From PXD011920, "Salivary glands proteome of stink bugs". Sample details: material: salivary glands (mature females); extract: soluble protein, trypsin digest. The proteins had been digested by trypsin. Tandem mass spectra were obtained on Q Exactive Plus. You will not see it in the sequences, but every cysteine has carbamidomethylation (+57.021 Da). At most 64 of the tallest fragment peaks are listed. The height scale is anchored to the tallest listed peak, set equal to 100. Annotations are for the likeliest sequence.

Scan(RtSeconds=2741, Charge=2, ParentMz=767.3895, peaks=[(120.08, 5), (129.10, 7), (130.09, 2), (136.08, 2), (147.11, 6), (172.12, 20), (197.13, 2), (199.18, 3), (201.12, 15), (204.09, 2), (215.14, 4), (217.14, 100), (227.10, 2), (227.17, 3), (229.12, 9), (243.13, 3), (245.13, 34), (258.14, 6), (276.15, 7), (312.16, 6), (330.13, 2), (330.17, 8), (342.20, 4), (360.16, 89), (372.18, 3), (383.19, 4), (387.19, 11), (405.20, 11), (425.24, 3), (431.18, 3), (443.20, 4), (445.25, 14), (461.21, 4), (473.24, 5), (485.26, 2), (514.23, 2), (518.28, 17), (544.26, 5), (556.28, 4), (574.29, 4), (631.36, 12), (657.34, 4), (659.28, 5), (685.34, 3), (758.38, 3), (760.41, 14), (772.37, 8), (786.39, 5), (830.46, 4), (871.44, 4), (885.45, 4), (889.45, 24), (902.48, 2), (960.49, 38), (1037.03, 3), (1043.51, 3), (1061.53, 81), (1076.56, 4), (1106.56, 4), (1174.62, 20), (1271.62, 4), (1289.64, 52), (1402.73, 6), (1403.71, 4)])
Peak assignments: 147.11 is y1 +K | 276.15 is y2 +E | 405.20 is y3 +E | 518.28 is y4 +L | 631.36 is y5 +L | 760.41 is y6 +E | 889.45 is y7 +E | 960.49 is y8 +A | 1061.53 is y9 +T | 1174.62 is y10 +I | 1289.64 is y11 +D | 1402.73 is y12 +L | 245.13 is b2 +ML | 360.16 is b3 +D | 473.24 is b4 +I | 574.29 is b5 +T | 129.10 is y1-H2O | 130.09 is y1-NH3 | 258.14 is y2-H2O | 387.19 is y3-H2O | 871.44 is y7-H2O | 217.14 is a2 | 445.25 is a4 | 758.38 is precursor-H2O^2+ | 197.13 is internal IT-H2O | 199.18 is internal LL-CO | 201.12 is internal LD-CO | 215.14 is internal IT | 227.17 is internal LL | 229.12 is internal LD | 243.13 is internal EL | 312.16 is internal DIT-H2O | 330.13 is internal AEE | 330.17 is internal DIT | 342.20 is internal LDI | 372.18 is internal EEL | 431.18 is internal TAEE | 485.26 is internal EELL
Sequence: MLDITAEELLEEK, 99%
Molecular formula: C66H112N14O25S
Bond coverage: 12 of 12
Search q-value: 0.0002
Measured neutral mass: 1532.764 Da